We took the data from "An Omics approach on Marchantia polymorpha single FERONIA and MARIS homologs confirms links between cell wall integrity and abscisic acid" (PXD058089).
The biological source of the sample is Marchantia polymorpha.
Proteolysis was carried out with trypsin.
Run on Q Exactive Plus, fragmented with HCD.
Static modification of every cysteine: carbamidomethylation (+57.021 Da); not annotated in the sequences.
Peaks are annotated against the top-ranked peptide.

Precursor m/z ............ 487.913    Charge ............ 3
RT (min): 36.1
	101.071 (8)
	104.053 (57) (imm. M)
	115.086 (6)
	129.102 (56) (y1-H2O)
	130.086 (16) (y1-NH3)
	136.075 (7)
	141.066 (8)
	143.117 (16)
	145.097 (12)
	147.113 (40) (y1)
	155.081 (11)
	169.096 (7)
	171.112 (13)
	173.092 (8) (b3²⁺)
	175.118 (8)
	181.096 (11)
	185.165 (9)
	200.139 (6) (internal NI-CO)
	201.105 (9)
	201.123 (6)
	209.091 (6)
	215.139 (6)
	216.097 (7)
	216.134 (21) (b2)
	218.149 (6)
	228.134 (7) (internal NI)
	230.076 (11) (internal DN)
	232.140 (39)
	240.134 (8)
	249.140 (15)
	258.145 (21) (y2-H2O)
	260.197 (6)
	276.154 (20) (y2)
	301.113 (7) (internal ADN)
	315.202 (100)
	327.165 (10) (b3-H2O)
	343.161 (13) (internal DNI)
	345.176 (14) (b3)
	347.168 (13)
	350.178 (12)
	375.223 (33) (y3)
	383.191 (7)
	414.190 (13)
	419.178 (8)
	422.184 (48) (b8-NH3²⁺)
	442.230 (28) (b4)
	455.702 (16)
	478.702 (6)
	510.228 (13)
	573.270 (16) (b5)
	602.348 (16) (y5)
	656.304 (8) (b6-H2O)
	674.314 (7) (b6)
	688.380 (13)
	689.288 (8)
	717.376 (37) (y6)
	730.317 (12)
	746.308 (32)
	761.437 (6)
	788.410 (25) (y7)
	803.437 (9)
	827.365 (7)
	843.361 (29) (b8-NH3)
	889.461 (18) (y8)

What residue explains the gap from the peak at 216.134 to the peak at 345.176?
It works out to 129.042, which fits glutamate (E) (residue mass 129.043).

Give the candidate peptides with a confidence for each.
SKEPMTADNIVEK [0.99]
Probable second peptide in the scan: M[Oxidation]PGYYDGR, 2+, precursor 487.71. Ions: y1 175.118, y2 232.140, y3 347.168, y4 510.228, y6 730.317, y7 827.365